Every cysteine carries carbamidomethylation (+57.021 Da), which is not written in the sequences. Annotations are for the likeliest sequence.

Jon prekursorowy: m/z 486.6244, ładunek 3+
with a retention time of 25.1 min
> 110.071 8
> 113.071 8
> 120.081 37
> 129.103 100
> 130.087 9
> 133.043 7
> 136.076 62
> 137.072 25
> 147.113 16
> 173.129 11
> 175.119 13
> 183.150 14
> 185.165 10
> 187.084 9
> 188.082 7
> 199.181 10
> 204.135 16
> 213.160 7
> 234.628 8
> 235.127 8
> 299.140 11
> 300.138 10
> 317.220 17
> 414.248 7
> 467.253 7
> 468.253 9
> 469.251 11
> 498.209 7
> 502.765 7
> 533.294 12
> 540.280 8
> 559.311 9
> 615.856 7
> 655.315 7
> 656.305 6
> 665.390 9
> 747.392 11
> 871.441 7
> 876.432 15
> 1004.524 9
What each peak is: 147.113 [y1], 204.135 [y2], 317.220 [y3], 533.294 [y5], 747.392 [y7], 876.432 [y8], 1004.524 [y9], 502.765 [y9²⁺], 559.311 [y10²⁺], 615.856 [y11²⁺], 665.390 [y12²⁺], 129.103 [y1-H2O], 130.087 [y1-NH3]
Top hit: KVILKEDVTDLGK
Conf.: near certain, 99%
Modified residues: none | Bonds covered: 10 of 12 | Precursor neutral mass: 1456.851 Da

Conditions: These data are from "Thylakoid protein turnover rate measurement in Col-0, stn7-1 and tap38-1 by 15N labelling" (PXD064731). Sample species: Arabidopsis thaliana. Experimental condition: strain: Col-0; genotype: wild type; treatment: 15N metabolic labelling. Digestion was done with trypsin. Peptides were fragmented with HCD and the spectra were recorded on Orbitrap Exploris 240.